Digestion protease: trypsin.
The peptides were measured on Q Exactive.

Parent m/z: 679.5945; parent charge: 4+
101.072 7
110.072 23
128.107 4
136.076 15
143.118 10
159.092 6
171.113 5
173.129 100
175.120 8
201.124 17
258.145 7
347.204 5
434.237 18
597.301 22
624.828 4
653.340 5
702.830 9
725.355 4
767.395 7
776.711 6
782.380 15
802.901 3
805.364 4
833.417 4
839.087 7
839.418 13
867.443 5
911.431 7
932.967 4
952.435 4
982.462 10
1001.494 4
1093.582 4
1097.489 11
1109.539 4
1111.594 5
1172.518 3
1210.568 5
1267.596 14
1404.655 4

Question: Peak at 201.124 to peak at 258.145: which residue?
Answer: gap=57.021; residue=glycine (G); residue mass=57.021

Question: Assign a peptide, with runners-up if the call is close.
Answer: SLGLQNTHFLTVHGLDAEGQYSTAR (near certain)

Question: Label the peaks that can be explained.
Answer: Q immonium 101.07, H immonium 110.07, Y immonium 136.08, int(LG-28) 143.12, int(LG) 171.11, a2 173.13, y1 175.12, b2 201.12, b3 258.15, y3 347.20, y4 434.24, y5 597.30, y13(2+) 702.83, y6 725.36, y7 782.38, y23(3+) 839.09, y23(3+)+i 839.42, y8 911.43, y17(2+) 932.97, y9 982.46, y18(2+) 1001.49, b10-18 1093.58, y10 1097.49, b10 1111.59, y11 1210.57, y12 1267.60, y13 1404.66